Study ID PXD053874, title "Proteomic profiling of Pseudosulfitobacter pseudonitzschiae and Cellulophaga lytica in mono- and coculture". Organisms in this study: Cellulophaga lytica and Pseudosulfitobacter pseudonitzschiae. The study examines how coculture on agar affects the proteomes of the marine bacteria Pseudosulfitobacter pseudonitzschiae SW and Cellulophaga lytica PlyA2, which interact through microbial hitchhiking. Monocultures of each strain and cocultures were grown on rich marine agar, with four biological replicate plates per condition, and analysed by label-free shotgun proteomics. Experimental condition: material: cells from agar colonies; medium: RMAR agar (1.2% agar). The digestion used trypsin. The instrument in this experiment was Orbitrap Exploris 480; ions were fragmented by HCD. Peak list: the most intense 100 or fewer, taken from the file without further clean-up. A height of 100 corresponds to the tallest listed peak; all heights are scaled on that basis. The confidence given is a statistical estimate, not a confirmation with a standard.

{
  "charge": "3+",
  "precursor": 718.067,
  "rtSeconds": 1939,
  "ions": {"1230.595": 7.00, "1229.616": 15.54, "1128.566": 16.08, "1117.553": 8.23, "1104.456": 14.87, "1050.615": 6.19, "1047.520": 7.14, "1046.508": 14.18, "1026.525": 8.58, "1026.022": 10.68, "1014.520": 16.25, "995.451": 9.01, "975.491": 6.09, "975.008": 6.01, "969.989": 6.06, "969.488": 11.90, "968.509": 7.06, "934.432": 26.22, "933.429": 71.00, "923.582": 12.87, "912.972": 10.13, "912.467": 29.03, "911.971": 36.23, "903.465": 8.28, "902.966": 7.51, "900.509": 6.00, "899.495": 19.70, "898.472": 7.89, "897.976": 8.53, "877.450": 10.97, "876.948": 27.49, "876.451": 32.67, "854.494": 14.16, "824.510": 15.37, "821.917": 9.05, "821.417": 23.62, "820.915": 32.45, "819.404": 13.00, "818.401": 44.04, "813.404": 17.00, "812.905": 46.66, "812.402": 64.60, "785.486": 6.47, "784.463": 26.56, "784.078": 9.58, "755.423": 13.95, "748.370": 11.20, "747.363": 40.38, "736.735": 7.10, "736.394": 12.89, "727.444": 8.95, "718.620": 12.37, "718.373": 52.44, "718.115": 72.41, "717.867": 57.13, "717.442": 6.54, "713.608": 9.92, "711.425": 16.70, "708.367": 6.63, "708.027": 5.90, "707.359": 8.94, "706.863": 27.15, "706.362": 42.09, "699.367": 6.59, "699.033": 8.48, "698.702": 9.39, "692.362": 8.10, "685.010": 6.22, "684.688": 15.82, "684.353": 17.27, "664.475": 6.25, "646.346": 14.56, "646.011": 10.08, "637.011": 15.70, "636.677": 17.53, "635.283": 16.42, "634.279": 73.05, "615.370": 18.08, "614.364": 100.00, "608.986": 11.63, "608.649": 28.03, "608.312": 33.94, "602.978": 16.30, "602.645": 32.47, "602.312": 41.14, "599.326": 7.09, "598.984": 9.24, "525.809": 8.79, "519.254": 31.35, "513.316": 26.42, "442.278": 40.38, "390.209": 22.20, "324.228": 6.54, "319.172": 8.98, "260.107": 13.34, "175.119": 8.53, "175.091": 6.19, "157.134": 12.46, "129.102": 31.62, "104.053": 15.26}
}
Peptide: MQKPLILVTNDDGITAPGLR
Probability: 99%
Alternatives: none in contention
Chemical formula: C94H162N26O29S
Theoretical neutral mass: 2151.1722 Da
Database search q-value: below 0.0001
Protein match: 5'-nucleotidase SurE (surE, F0RCD9)
Protein positions: 1-20
Taxon: Cellulophaga lytica
Measured neutral mass: 2151.179 Da
Residues the ladder does not order: M1-Q2, K3-I6, P17-L19
Identified fragments:
y1+: 175.119
y4+: 442.278
y5+: 513.316
y6+: 614.364
y7+: 727.444
y8+: 784.463
y9+: 899.495
y10+: 1014.520
y11+: 1128.566
y12+: 1229.616
b2+: 260.107
b6+: 711.425
b7+: 824.510
b8+: 923.582
internal-PLI: 324.228
Imm-M: 104.053
y6+ 13C: 615.370